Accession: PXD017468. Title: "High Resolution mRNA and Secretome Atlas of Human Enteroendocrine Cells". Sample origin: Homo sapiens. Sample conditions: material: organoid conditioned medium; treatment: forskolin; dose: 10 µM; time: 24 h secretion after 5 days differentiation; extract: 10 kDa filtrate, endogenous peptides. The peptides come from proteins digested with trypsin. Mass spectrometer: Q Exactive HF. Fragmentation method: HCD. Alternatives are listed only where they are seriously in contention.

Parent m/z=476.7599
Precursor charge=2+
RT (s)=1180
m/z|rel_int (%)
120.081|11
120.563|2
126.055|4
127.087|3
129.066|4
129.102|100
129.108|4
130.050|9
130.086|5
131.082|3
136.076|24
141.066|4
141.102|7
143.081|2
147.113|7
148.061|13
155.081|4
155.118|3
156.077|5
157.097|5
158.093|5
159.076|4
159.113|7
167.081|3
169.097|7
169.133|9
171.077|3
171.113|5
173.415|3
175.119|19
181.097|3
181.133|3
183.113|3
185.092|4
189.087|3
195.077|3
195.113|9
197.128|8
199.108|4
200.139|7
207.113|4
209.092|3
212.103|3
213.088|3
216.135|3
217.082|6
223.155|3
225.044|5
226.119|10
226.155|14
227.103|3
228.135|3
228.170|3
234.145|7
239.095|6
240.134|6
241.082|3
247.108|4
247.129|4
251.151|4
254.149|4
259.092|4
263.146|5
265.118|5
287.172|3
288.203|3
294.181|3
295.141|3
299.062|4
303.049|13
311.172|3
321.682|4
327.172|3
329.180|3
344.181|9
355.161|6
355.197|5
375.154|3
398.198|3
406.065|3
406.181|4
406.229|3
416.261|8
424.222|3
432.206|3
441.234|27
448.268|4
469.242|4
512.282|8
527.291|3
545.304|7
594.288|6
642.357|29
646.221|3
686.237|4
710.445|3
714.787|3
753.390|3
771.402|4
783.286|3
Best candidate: AKSPQPPVE
Match probability: 0.80
Other possibilities: none close
Measured neutral mass: 951.505 Da
Ion assignments:
130.050  y1-H2O
148.061  y1
183.113  b2-NH3
200.139  b2
247.129  y2
287.172  b3
344.181  y3
441.234  y4
512.282  b5